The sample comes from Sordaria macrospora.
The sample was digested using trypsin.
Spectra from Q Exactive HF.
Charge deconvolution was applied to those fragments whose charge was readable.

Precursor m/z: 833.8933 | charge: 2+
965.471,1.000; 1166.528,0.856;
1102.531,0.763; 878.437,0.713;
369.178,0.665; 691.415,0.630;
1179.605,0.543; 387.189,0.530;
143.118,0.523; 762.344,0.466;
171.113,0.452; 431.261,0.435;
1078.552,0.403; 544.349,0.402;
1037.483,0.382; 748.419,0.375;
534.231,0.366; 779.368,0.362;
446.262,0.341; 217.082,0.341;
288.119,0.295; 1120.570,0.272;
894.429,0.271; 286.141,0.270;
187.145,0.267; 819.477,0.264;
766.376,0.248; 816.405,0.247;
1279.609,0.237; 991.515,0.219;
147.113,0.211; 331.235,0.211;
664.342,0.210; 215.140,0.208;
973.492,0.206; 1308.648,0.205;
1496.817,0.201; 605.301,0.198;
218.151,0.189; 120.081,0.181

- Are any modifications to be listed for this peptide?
  No modifications to list.

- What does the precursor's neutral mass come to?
  The expression (m/z − 1.00728) × 2 evaluates to 1665.772 Da.

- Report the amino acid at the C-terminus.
  Arginine, R.

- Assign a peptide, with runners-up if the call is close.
  - TADAETIAQFEESVR, 90%

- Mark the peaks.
  766.38 y6
894.43 y7 +Q
965.47 y8 +A
1078.55 y9 +I
1179.61 y10 +T
1308.65 y11 +E
288.12 b3 +TAD
120.08 Imm-F
Probable co-eluting peptide: GLDTIEDDM[+15.9949]TIDLAK [z=2] - y1 147.11, b2 171.11, y2 218.15, b3 286.14, y3 331.24, b4 387.19, y4 446.26, y9 1037.48, y10 1166.53, y11 1279.61